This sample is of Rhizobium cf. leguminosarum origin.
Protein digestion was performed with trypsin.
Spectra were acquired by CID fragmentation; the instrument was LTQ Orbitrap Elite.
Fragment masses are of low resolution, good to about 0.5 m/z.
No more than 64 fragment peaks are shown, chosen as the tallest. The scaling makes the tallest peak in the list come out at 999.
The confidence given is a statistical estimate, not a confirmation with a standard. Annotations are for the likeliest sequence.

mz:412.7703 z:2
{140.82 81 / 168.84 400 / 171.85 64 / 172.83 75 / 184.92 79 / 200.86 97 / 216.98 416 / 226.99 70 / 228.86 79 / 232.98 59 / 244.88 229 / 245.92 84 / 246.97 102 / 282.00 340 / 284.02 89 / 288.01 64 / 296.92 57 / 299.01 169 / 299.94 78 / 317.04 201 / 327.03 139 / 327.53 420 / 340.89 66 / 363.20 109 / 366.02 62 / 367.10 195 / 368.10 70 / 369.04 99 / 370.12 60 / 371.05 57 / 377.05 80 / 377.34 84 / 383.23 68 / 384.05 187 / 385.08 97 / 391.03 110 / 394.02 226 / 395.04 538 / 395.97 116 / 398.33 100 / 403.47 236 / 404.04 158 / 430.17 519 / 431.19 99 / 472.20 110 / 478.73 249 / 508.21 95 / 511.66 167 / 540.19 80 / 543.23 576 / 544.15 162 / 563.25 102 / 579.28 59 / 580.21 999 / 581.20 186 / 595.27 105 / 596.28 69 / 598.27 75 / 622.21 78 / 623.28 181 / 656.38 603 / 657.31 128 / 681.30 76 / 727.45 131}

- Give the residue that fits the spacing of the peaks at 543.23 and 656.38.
  They sit 113.15 apart, and that matches leucine or isoleucine (L/I) (residue mass 113.08).

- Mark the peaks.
    317.04 y3+ +AAR
  430.17 y4+ +I
  543.23 y5+ +L
  656.38 y6+ +I
  727.45 y7+ +A
  168.84 b2+ +PA
  282.00 b3+ +I
  395.04 b4+ +L
  508.21 b5+ +I
  579.28 b6+ +A
  299.01 y3-H2O+
  377.05 b4-H2O+
  395.97 b4+ isotope
  431.19 y4+ isotope
  544.15 y5+ isotope
  657.31 y6+ isotope

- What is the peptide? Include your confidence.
  PAILIAAR
Posterior probability: 99%
Close rivals: n/a

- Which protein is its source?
  DUF1993 domain-containing protein (A4U53_26870, A0A179BJE0, Rhizobium leguminosarum), residues 38 to 45; it is shared, with other genes numbering 2.

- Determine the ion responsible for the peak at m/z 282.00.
  What appears at m/z 282.00 is b3+, namely the first 3 residues (PAI), charge 1+.

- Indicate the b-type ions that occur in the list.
  b2, b3, b4, b5 and b6.